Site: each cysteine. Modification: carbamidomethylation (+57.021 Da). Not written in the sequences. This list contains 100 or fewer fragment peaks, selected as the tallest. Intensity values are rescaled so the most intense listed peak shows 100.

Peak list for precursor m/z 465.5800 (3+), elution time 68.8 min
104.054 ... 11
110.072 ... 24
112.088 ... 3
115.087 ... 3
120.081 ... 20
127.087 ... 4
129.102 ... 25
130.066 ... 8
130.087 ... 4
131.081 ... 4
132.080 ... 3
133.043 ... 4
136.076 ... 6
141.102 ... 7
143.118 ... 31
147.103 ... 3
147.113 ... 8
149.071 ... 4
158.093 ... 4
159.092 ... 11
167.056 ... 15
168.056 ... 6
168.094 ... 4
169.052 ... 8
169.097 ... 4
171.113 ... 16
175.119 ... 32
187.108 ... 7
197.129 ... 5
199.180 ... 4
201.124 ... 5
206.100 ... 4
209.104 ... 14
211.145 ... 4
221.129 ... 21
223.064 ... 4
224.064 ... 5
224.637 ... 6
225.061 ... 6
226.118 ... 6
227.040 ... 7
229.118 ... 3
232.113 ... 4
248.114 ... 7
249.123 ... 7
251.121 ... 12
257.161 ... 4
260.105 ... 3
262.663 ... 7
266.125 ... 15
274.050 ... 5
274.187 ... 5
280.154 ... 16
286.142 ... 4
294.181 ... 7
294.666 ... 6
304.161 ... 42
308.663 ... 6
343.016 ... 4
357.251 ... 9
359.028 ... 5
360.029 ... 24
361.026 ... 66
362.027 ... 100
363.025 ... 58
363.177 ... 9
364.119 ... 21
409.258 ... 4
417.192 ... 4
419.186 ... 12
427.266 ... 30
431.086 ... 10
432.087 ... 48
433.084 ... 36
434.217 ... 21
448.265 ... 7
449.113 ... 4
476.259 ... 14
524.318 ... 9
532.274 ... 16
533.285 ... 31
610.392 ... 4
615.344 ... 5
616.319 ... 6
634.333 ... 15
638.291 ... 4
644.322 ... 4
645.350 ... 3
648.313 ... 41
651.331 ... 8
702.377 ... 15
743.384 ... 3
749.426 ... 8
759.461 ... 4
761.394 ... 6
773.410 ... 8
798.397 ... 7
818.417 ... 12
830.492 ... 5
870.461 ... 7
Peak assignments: 175.119 y1, 274.187 y2, 434.217 y3, 533.285 y4, 648.313 y5, 761.394 y6, 818.417 y7, 209.104 b2, 266.125 b3, 363.177 b4, 476.259 b5, 634.333 b7, 158.093 y1-NH3, 257.161 y2-NH3, 417.192 y3-NH3, 743.384 y6-H2O, 248.114 b3-H2O, 280.154 b6-H2O²⁺, 616.319 b7-H2O, 308.663 b7-H2O²⁺, 448.265 a5, 226.118 int. AGP, 286.142 int. GLD, 110.072 imm. H, 112.088 imm. R-NH3, 133.043 imm. C(cam)
Candidates, best first:
#1 HAGPITGLDVCVR - 0.99
Modified residues: only the fixed ones
Chemical formula: C59H99N19O18S
Theoretical neutral mass: 1393.7136 Da
Intensity explained: 26%
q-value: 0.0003
Protein: Uncharacterized protein (CHLRE_04g217914v5, A0A2K3DTF4)
Observed mass: 1393.718 Da
Stretches of unproven order: H1-A2

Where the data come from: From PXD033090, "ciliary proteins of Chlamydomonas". The sample was sourced from Chlamydomonas reinhardtii. The sample: strain: 21gr (CC-1690, mt+); genotype: wild type; material: cilia. Digestion: trypsin. MS2 spectra: HCD, acquired on Q Exactive HF.